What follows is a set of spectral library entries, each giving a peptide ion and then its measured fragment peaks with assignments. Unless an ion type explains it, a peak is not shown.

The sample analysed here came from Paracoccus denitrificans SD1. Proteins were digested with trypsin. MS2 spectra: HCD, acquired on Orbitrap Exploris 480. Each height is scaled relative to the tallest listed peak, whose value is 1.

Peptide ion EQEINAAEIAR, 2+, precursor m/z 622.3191
1) 86.097 | 0.31 [Imm-L/I]
2) 102.055 | 0.29 [a1]
3) 175.119 | 0.19 [y1]
4) 240.097 | 0.62 [b2-H2O]
5) 241.080 | 0.09 [b2-NH3]
6) 246.156 | 0.10 [y2]
7) 258.109 | 0.18 [b2]
8) 359.239 | 0.10 [y3]
9) 369.140 | 0.39 [b3-H2O]
10) 387.151 | 0.13 [b3]
11) 488.283 | 0.12 [y4]
12) 559.320 | 0.25 [y5]
13) 667.303 | 0.05 [b6-H2O]
14) 727.374 | 0.08 [y7-NH3]
15) 744.400 | 1.00 [y7]
16) 857.485 | 0.30 [y8]
17) 986.525 | 0.41 [y9]
How sure: 99%

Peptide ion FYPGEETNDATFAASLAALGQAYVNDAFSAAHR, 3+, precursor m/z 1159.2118
1) 283.144 | 0.51 [a2]
2) 284.122 | 0.16 [internal PGE]
3) 311.139 | 0.13 [b2]
4) 312.177 | 0.11 [y2]
5) 383.215 | 0.11 [y3]
6) 413.166 | 0.21 [internal PGEE]
7) 541.284 | 0.20 [y5]
8) 628.258 | 0.07 [internal PGEETN]
9) 661.318 | 0.07 [y12^2]
10) 688.351 | 0.16 [y6]
11) 753.858 | 0.11 [y14^2]
12) 759.390 | 0.34 [y7]
13) 810.402 | 0.10 [y15^2]
14) 874.414 | 0.16 [y8]
15) 988.458 | 0.49 [y9]
16) 1055.834 | 0.30 [y31^3]
17) 1087.530 | 0.49 [y10]
18) 1250.591 | 0.70 [y11]
19) 1321.627 | 0.52 [y12]
20) 1432.670 | 0.09 [y13-NH3]
21) 1441.685 | 0.07 [y28^2]
22) 1449.685 | 0.21 [y13]
23) 1489.693 | 0.11 [y14-NH3]
24) 1506.708 | 1.00 [y14]
25) 1574.740 | 0.07 [y31-NH3^2]
26) 1583.250 | 0.25 [y31^2]
27) 1619.798 | 0.28 [y15]
28) 1690.827 | 0.27 [y16]
29) 1761.870 | 0.13 [y17]
How sure: 99%